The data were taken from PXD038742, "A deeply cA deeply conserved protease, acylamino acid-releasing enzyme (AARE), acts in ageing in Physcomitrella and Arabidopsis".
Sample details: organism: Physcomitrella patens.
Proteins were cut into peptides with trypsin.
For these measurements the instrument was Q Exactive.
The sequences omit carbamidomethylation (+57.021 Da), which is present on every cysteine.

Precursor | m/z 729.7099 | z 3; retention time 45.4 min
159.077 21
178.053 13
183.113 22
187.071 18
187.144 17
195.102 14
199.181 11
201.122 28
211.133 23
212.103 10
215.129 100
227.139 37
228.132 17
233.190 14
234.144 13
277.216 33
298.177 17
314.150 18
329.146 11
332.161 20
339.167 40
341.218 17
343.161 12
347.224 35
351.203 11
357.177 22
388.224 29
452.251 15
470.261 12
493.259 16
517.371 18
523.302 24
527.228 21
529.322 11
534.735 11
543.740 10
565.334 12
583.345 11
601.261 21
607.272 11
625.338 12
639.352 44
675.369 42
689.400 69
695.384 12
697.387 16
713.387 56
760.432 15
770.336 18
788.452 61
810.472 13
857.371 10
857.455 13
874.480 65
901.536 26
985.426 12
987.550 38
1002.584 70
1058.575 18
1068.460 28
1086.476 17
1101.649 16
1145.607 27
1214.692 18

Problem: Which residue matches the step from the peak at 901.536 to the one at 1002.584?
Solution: The separation is 101.048, consistent with threonine (T) at residue mass 101.048.

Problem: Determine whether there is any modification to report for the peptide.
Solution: No reportable modification.

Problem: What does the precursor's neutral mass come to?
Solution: Neutral mass: 2186.108 Da; formula: (m/z − 1.00728) × 3.

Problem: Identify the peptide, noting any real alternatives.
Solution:
- DAEKYYSQTVTLLNDVLSK 0.99

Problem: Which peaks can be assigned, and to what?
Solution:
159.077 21 a2
178.053 13 ?
183.113 22 ?
187.071 18 b2
187.144 17 ?
195.102 14 ?
199.181 11 ?
201.122 28 ?
211.133 23 ?
212.103 10 ?
215.129 100 ?
227.139 37 ?
228.132 17 ?
233.190 14 ?
234.144 13 y2
277.216 33 ?
298.177 17 ?
314.150 18 ?
329.146 11 internal-NDV
332.161 20 ?
339.167 40 ?
341.218 17 internal-LLN
343.161 12 internal-LND
347.224 35 ?
351.203 11 ?
357.177 22 ?
388.224 29 ?
452.251 15 ?
470.261 12 ?
493.259 16 ?
517.371 18 ?
523.302 24 ?
527.228 21 ?
529.322 11 ?
534.735 11 b9-H2O^2
543.740 10 b9^2
565.334 12 ?
583.345 11 ?
601.261 21 ?
607.272 11 b5
625.338 12 ?
639.352 44 ?
675.369 42 y6
689.400 69 ?
695.384 12 ?
697.387 16 ?
713.387 56 ?
760.432 15 ?
770.336 18 b6
788.452 61 y7
810.472 13 ?
857.371 10 b7
857.455 13 ?
874.480 65 ?
901.536 26 y8
985.426 12 b8
987.550 38 ?
1002.584 70 y9
1058.575 18 ?
1068.460 28 b9-H2O
1086.476 17 b9
1101.649 16 y10
1145.607 27 ?
1214.692 18 ?

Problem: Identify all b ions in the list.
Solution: b2, b5, b6, b7, b8 and b9.

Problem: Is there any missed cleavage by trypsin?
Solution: The count is 1, after K4.

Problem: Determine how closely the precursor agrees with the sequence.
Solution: Theoretical m/z 729.7108; mass error -1.3 ppm.